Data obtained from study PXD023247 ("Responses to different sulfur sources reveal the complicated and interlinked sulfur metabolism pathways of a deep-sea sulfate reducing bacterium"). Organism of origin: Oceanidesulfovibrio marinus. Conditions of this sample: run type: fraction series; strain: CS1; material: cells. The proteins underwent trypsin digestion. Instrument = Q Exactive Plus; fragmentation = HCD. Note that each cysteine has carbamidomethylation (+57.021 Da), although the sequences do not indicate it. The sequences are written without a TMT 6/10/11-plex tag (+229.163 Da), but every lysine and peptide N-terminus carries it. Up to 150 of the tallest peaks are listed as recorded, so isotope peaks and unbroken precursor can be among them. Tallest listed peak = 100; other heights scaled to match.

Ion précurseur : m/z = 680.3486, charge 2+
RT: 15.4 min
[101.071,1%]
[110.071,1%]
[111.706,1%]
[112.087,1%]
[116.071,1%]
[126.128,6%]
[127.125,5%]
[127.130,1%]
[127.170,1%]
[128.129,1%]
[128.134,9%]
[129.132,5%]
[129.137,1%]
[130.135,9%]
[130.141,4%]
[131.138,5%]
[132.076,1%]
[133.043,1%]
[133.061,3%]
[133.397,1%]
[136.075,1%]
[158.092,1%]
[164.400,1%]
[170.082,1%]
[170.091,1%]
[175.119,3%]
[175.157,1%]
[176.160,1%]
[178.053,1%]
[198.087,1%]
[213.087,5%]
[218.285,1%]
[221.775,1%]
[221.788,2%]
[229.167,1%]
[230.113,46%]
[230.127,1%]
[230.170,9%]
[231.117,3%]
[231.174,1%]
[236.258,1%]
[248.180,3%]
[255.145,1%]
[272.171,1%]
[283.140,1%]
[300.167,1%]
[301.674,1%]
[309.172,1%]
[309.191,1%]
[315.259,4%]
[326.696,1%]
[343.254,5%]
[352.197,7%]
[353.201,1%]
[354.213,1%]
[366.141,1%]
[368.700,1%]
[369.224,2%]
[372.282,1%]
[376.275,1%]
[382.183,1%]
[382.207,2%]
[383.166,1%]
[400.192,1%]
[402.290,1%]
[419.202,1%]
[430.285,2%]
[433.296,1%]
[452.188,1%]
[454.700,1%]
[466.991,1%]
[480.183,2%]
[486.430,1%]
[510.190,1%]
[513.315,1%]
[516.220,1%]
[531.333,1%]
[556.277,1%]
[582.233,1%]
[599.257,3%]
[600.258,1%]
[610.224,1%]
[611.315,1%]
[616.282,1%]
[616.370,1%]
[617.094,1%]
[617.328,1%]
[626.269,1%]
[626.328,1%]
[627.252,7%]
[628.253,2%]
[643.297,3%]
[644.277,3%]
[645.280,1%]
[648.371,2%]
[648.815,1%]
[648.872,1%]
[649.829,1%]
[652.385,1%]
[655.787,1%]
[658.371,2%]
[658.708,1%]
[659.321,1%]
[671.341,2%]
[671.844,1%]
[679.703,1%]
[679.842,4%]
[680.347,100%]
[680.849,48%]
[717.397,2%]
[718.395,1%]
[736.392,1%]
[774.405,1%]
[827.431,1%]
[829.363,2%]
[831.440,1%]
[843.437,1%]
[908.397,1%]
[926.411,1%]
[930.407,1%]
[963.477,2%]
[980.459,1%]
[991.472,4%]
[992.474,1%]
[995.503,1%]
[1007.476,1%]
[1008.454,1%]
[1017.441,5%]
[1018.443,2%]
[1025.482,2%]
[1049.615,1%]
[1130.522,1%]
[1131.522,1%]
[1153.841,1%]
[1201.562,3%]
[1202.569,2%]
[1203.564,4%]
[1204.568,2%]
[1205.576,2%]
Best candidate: ISTGEGGCPPR
Certainty: near certain
PTMs: only the fixed ones; Formula: C53[13C]4H95N16[15N]O19S; Monoisotopic mass: 1358.6815 Da; Intensity explained: 64%; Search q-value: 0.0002; From protein: glutamate synthase (NADPH) (DQK91_01380, A0A6P1ZLD3); Protein positions: 226-236; Organism: Oceanidesulfovibrio marinus; Neutral mass: 1358.683 Da
Fragment assignments: 175.119 (y1 +R), 272.171 (y2 +P), 369.224 (y3 +P), 643.297 (y6 +GGC), 829.363 (y8 +GE), 930.407 (y9 +T), 1017.441 (y10 +S), 343.254 (b1 +I), 430.285 (b2 +S), 531.333 (b3 +T), 717.397 (b5 +GE), 831.440 (b7 +GG), 991.472 (b8 +C), 158.092 (y1-NH3), 255.145 (y2-NH3), 352.197 (y3-NH3), 626.269 (y6-NH3), 315.259 (a1), 402.290 (a2), 963.477 (a8), 671.341 (parent-H2O²⁺), 680.347 (parent²⁺), 112.087 (immonium R-NH3), 133.043 (immonium C(cam)), 230.170 (cleaved tag), 126.128 (tag reporter), 127.125 (tag reporter), 127.130 (tag reporter), 128.129 (tag reporter), 128.134 (tag reporter), 129.132 (tag reporter), 129.137 (tag reporter), 130.135 (tag reporter), 130.141 (tag reporter), 131.138 (tag reporter), 231.174 (cleaved tag iso1), 353.201 (y3-NH3 iso1), 671.844 (parent-H2O²⁺ iso1), 680.849 (parent²⁺ iso1), 718.395 (b5 iso1), 992.474 (b8 iso1), 1018.443 (y10 iso1)